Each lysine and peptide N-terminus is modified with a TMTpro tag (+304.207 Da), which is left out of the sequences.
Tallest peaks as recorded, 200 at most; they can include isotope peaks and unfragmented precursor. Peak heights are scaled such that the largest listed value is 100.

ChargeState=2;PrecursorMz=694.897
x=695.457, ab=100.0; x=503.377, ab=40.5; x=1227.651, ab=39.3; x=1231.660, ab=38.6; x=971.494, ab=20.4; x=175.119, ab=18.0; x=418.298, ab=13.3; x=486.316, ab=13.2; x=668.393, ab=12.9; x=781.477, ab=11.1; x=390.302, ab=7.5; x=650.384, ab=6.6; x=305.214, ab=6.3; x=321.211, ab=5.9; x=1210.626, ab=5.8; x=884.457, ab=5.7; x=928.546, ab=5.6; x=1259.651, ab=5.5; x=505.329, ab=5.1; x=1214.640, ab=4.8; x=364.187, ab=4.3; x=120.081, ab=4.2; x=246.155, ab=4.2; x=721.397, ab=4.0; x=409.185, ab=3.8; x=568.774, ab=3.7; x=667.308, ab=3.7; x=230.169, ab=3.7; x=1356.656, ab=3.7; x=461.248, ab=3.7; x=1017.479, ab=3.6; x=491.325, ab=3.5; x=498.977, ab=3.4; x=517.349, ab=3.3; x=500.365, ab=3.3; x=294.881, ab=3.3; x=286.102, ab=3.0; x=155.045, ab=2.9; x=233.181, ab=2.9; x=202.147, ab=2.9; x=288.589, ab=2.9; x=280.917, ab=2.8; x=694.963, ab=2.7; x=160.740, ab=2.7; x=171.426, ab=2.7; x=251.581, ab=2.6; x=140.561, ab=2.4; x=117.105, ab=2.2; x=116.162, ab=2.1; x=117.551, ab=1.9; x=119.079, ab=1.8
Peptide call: ISYLFSQAR
How sure: 0.99
Calculated monoisotopic mass: 1387.7784 Da
Explained intensity: 29%
Species: Mus musculus
Identified fragments:
m/z 120.081: immonium F
m/z 175.119: y1
m/z 246.155: y2
m/z 305.214: tag ion
m/z 364.187: internal SYL
m/z 390.302: a1
m/z 418.298: b1
m/z 461.248: y4
m/z 505.329: b2
m/z 650.384: b3-H2O
m/z 668.393: b3
m/z 721.397: y6
m/z 781.477: b4
m/z 884.457: y7
m/z 928.546: b5
m/z 971.494: y8

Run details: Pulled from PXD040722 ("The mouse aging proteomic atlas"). Sample species: Mus musculus. Recorded for this sample: strain: C57BL/6J; genotype: wild type; mixed in run: ages 6, 15, 24 and 30 months. Proteins were subjected to digestion with trypsin. Instrument for these spectra: Orbitrap Fusion Lumos.